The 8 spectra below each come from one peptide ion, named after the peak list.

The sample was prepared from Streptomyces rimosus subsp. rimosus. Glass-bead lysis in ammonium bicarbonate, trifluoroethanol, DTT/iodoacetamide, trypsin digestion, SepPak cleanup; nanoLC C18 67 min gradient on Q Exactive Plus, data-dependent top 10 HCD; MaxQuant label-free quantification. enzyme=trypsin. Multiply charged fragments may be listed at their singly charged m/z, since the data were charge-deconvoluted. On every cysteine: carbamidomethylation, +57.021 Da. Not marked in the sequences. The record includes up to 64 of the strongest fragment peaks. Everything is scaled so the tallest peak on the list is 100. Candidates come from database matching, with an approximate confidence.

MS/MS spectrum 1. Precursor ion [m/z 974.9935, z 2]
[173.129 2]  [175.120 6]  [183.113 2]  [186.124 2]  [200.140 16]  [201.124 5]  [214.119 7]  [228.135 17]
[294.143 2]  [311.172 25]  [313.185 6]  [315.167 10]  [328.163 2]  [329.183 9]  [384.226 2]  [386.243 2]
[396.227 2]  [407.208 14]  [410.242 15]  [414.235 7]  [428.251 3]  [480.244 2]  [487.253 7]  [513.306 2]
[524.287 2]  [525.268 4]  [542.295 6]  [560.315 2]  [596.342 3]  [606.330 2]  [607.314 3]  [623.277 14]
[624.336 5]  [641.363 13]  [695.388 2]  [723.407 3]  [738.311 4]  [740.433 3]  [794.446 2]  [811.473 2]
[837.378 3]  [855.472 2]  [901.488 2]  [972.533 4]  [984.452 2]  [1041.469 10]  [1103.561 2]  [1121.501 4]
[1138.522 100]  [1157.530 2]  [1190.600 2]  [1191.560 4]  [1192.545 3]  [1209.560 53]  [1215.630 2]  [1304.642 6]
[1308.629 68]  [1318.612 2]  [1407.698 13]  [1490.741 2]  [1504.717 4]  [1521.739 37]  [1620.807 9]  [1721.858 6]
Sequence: NITVNVVAPGFVDTDMTR - 99%
Fragment matches: 1138.52 (y10) | 1308.63 (y12) | 1209.56 (y11) | 1521.74 (y14) | 311.17 (b3-H2O) | 228.14 (b2) | 200.14 (a2) | 410.24 (b4-H2O) | 623.28 (y5) | 407.21 (y3) | 1407.70 (y13) | 641.36 (b6) | 1041.47 (y9) | 315.17 (internal-TVN) | 1620.81 (y15) | 329.18 (b3) | 414.24 (internal-TVNV) | 214.12 (internal-VN) | 1721.86 (y16) | 313.19 (internal-VNV) | 175.12 (y1) | 542.30 (b5) | 624.34 (b6-NH3) | 201.12 (internal-TV) | 525.27 (b5-NH3) | 1191.56 (y11-H2O) | 738.31 (y6) | 1121.50 (y10-NH3) | 1504.72 (y14-NH3) | 837.38 (y7) | 428.25 (b4) | 723.41 (b7-NH3) | 740.43 (b7) | 524.29 (b5-H2O) | 173.13 (internal-TV-CO) | 186.12 (internal-VN-CO) | 794.45 (b8-NH3) | 183.11 (internal-TV-H2O) | 811.47 (b8) | 384.23 (internal-NVVA) | 984.45 (y8)

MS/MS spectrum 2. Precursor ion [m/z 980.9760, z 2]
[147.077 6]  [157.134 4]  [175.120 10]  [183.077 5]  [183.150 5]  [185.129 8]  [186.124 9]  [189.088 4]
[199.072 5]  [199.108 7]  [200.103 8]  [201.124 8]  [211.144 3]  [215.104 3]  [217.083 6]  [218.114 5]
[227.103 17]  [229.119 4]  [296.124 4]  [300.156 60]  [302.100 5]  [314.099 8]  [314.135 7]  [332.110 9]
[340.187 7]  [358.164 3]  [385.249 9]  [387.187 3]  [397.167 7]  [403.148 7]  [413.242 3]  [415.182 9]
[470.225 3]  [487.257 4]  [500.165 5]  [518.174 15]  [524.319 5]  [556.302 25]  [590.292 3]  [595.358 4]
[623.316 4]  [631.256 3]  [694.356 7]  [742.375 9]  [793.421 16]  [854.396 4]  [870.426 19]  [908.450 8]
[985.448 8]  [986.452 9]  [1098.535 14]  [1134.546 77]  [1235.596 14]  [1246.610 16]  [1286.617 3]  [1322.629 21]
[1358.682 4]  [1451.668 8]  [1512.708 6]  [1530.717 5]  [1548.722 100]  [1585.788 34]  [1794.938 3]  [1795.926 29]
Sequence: LADLPESTPEDVATAFER - 99%
Fragment matches: 1548.72 (y14) | 1134.55 (y10) | 300.16 (b3) | 1322.63 (y12) | 227.10 (internal-PE) | 793.42 (y7) | 1235.60 (y11) | 175.12 (y1) | 415.18 (internal-PEST) | 1451.67 (y13) | 201.12 (internal-DL-CO) | 185.13 (b2) | 908.45 (y8) | 694.36 (y6) | 199.11 (internal-TP) | 340.19 (internal-LPE) | 314.14 (internal-PES) | 217.08 (internal-ES) | 199.07 (internal-ES-H2O) | 1530.72 (y14-H2O) | 183.15 (internal-LP-CO) | 229.12 (internal-DL) | 623.32 (y5) | 189.09 (internal-ST) | 296.12 (internal-PES-H2O) | 157.13 (a2) | 413.24 (b4) | 215.10 (internal-DV) | 387.19 (internal-DVAT) | 211.14 (internal-LP)

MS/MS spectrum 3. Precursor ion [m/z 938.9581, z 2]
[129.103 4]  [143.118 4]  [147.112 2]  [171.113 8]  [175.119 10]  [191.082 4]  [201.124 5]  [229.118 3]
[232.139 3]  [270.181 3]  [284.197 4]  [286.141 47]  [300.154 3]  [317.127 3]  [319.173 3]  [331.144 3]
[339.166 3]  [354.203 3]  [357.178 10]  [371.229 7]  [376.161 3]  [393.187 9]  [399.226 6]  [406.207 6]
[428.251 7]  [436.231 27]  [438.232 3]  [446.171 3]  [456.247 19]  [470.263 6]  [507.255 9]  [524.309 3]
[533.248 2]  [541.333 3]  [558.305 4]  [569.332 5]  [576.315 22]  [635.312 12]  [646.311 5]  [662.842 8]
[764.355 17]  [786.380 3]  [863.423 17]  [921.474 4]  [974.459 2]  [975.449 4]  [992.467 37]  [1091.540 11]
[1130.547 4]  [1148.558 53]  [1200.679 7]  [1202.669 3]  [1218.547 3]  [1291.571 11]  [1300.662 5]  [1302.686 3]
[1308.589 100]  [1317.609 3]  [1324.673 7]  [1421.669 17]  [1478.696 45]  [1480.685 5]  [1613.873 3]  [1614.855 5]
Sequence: VADLGICGVEVEQTSSGR - 90%
Fragment matches: 1308.59 (y12) | 1148.56 (y11) | 286.14 (b3) | 1478.70 (y14) | 992.47 (y9) | 456.25 (b5) | 764.36 (y7) | 863.42 (y8) | 1421.67 (y13) | 635.31 (y6) | 1091.54 (y10) | 1291.57 (y12-NH3) | 357.18 (internal-VEQ) | 175.12 (y1) | 507.26 (y5) | 171.11 (b2) | 371.23 (a4) | 428.25 (a5) | 406.21 (y4) | 399.23 (b4) | 201.12 (internal-DL-CO) | 569.33 (b6) | 1130.55 (y11-H2O) | 975.45 (y9-NH3) | 284.20 (internal-LGI) | 143.12 (a2) | 229.12 (internal-DL) | 446.17 (internal-CGVE) | 319.17 (y3) | 786.38 (b8) | 438.23 (b5-H2O) | 331.14 (internal-GIC) | 339.17 (internal-VEQ-H2O) | 317.13 (internal-CGV) | 232.14 (y2) | 541.33 (a6) | 300.15 (internal-ADL) | 974.46 (y9-H2O)

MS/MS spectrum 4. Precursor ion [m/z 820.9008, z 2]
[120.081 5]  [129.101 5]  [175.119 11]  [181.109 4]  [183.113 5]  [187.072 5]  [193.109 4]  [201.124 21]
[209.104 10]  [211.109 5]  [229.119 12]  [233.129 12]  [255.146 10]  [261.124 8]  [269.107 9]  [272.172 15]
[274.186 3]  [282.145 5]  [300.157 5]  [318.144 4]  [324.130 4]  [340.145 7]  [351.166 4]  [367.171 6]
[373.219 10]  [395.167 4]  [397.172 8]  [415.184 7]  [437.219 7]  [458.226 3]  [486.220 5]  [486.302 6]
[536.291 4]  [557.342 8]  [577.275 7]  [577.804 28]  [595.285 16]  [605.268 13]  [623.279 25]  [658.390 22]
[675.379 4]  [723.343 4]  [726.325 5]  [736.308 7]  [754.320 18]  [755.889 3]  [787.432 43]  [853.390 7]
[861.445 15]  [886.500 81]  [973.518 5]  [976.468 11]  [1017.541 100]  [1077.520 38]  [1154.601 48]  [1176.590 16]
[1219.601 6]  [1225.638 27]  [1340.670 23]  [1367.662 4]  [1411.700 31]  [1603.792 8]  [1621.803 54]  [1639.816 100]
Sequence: FGPYVTDGETNATLR - 90%
Fragment matches: 1077.52 (y10) | 1176.59 (y11) | 861.45 (y8) | 976.47 (y9) | 175.12 (y1) | 120.08 (F immonium) | 675.38 (y6)

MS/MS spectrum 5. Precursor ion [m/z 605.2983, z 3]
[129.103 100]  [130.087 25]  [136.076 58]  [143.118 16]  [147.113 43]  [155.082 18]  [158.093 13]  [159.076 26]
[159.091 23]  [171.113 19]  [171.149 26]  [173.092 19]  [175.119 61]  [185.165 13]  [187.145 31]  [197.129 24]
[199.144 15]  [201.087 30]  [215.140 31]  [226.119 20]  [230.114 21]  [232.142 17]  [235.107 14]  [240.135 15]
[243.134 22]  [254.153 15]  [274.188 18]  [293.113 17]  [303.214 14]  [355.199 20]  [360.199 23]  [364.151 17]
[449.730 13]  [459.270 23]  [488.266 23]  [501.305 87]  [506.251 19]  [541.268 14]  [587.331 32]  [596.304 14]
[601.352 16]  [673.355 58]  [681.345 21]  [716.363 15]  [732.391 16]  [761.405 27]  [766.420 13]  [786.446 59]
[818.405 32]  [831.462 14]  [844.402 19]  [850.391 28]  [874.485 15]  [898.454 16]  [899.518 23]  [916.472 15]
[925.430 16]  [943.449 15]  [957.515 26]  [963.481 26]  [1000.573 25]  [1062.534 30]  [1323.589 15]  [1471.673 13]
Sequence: SSATYEIVITDESDKR - 90%
Fragment matches: 175.12 (y1) | 136.08 (Y immonium) | 1062.53 (y9) | 850.39 (y7) | 963.48 (y8) | 303.21 (y2) | 158.09 (y1-NH3)

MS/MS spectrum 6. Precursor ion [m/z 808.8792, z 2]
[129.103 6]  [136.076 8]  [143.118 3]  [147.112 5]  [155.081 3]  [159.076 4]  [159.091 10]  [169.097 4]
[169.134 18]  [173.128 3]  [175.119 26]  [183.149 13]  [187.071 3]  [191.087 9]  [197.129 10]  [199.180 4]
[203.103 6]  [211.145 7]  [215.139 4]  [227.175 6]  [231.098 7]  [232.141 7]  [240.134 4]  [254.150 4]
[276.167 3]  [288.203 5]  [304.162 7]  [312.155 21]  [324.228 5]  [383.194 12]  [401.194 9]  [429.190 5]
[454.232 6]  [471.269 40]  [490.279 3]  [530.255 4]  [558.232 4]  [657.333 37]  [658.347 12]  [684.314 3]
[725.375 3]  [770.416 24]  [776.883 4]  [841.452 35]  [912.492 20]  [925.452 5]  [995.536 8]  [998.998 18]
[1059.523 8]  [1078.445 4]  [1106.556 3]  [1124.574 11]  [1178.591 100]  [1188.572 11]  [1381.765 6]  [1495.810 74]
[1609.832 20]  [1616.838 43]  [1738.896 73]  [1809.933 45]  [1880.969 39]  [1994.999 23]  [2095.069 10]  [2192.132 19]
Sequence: AGGGWEM(+15.99)AAIGEPAAGR - 99%
Fragment matches: 471.27 (y5) | 657.33 (y7) | 841.45 (y9) | 175.12 (y1) | 770.42 (y8) | 912.49 (y10) | 1188.57 (y12) | 1124.57 (y12-CH4SO) | 159.09 (W immonium) | 401.19 (a5) | 995.54 (y11-CH4SO) | 1059.52 (y11) | 232.14 (y2) | 429.19 (b5) | 558.23 (b6) | 776.88 (precursor-CH4SO++) | 240.13 (internal-PAA)

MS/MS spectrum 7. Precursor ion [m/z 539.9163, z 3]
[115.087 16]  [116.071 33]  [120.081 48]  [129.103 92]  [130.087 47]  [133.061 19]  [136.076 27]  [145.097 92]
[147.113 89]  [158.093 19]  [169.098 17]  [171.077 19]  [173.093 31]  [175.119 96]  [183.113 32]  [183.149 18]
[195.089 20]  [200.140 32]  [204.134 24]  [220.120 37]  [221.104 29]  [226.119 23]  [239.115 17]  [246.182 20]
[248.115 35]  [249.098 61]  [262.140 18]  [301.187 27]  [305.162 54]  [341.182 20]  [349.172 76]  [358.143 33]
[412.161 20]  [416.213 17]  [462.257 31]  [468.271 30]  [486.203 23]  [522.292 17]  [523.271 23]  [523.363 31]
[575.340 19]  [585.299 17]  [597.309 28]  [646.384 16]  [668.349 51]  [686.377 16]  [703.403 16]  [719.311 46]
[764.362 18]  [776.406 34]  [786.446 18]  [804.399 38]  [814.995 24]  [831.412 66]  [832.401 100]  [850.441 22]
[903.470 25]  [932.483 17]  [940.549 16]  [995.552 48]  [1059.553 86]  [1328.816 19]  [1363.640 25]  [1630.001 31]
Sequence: TAQTHWEGNLM(+15.99)EGK - 90%
Fragment matches: 129.10 (y1-H2O) | 145.10 (a2) | 147.11 (y1) | 130.09 (y1-NH3) | 173.09 (b2) | 204.13 (y2) | 764.36 (y7) | 416.21 (y4-CH4SO)

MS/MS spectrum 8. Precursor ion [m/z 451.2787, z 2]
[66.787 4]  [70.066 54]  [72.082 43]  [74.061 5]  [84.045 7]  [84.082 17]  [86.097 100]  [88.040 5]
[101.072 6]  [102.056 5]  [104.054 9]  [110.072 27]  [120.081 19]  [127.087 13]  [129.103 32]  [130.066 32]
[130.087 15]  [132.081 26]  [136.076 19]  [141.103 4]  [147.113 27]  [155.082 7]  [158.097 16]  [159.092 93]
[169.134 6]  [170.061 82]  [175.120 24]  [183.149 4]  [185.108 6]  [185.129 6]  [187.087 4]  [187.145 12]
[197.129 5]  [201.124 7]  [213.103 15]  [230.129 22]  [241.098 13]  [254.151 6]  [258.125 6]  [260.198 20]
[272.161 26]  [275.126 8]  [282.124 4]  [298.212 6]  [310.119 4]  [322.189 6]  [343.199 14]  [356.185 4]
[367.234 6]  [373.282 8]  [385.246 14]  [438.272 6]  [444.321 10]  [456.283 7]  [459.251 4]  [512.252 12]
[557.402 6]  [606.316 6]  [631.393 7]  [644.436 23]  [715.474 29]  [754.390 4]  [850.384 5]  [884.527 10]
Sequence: WASLALLK - 99%
Fragment matches: 86.10 (L/I immonium) | 159.09 (W immonium) | 129.10 (y1-H2O) | 715.47 (y7) | 147.11 (y1) | 272.16 (internal-ASL) | 644.44 (y6) | 230.13 (a2) | 260.20 (y2) | 84.08 (K-NH3 immonium) | 130.09 (y1-NH3) | 385.25 (internal-SLAL) | 343.20 (internal-ASLA) | 444.32 (y4) | 373.28 (y3) | 557.40 (y5) | 298.21 (internal-LAL) | 258.13 (b2) | 254.15 (internal-ASL-H2O)